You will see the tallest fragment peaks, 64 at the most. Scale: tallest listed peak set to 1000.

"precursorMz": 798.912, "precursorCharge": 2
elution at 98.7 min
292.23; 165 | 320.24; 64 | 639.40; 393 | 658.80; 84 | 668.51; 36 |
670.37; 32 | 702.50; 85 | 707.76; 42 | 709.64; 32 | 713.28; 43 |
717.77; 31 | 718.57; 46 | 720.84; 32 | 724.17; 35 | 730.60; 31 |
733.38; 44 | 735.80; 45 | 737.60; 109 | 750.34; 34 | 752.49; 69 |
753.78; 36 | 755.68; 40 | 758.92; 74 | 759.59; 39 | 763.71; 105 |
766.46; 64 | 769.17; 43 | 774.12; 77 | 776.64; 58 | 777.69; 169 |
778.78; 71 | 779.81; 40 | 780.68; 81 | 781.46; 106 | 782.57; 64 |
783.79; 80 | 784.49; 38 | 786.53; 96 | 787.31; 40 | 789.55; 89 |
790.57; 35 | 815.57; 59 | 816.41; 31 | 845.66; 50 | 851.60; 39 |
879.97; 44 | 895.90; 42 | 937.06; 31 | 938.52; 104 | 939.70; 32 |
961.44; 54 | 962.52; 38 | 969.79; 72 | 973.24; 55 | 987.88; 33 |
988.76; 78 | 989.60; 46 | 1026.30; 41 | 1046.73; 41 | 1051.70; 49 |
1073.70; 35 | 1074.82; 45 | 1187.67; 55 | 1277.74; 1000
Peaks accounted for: 752.49 [y_6], 851.60 [y_7], 938.52 [y_8], 1051.70 [y_9], 1277.74 [y_11], 639.40 [y_11++], 320.24 [b_2], 845.66 [b_7], 292.23 [a_2], 939.70 [y_8 isotope]
Plausible peptides:
#1 [+57.0215]-VYPELSVEEAYIK, strong
Chemical formula: C74H113N15O24 | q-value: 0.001 | From protein: Aminopeptidase PepS (pepS, A0A0H3K9D2) | Organism: Staphylococcus aureus | Neutral mass: 1595.809 Da

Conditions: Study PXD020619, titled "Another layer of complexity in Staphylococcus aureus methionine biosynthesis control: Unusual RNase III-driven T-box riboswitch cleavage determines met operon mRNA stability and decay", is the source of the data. The sample originates from Staphylococcus aureus subsp. aureus str. Newman. Sample details: strain: Newman; material: cells; medium: chemically defined medium without methionine; treatment: methionine addition after methionine deprivation; dose: 10 mM methionine; time: 60 min after methionine addition; method: Orbitrap Elite, label-free. Digested with trypsin. Spectra were acquired by CID fragmentation. The fragment scans are low resolution (about ±0.5 m/z).